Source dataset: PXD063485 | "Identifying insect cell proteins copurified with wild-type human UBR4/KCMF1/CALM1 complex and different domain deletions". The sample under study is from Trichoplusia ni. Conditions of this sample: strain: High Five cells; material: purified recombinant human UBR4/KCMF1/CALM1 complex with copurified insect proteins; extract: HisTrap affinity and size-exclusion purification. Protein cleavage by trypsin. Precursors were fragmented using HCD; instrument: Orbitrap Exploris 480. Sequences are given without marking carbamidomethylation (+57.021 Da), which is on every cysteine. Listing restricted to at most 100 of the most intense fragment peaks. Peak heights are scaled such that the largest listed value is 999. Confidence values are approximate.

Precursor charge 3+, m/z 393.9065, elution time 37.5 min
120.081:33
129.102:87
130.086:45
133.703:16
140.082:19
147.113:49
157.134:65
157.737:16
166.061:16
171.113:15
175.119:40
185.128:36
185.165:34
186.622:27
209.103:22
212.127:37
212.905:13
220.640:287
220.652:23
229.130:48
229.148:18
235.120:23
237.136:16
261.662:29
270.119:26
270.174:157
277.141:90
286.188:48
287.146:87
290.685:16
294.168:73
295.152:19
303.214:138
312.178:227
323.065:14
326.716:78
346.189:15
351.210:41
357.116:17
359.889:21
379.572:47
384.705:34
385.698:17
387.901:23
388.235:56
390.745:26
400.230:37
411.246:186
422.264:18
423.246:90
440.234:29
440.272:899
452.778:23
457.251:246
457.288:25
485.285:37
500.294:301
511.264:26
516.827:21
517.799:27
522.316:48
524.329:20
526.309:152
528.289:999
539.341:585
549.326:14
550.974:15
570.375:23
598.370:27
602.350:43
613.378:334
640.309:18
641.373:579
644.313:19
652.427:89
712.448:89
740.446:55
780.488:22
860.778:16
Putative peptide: [+43.0058]-SRLGALVHRK
Reliability: 90%
Formula: C50H90N20O13; Theoretical neutral mass: 1178.6996 Da; Mass error: -1.7 ppm; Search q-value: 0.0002; Taxon: Trichoplusia ni; Neutral mass: 1178.698 Da
Annotation: {"y1 +K": 147.11, "y2 +R": 303.21, "y3 +H": 440.27, "y3²⁺": 220.64, "y4 +V": 539.34, "y4²⁺": 270.17, "y5 +L": 652.43, "y5²⁺": 326.72, "y7 +GA": 780.49, "y7²⁺": 390.75, "b2 +[+43.0058]-SR": 287.15, "b3 +L": 400.23, "b4 +G": 457.25, "b4²⁺": 229.13, "b5 +A": 528.29, "b6 +L": 641.37, "b7 +V": 740.45, "y1-H2O": 129.10, "y1-NH3": 130.09, "y2-NH3": 286.19, "y3-H2O": 422.26, "y3-NH3": 423.25, "y3-NH3²⁺": 212.13, "y4-NH3": 522.32, "y4-NH3²⁺": 261.66, "y9-NH3²⁺": 516.83, "b2-NH3": 270.12, "b5-NH3": 511.26, "a5": 500.29, "a6": 613.38, "a7": 712.45, "prec-H2O³⁺": 387.90, "prec-NH3³⁺": 388.24, "internal AL-CO": 157.13, "internal LG": 171.11, "internal AL": 185.13, "internal VH": 237.14, "internal HR": 294.17}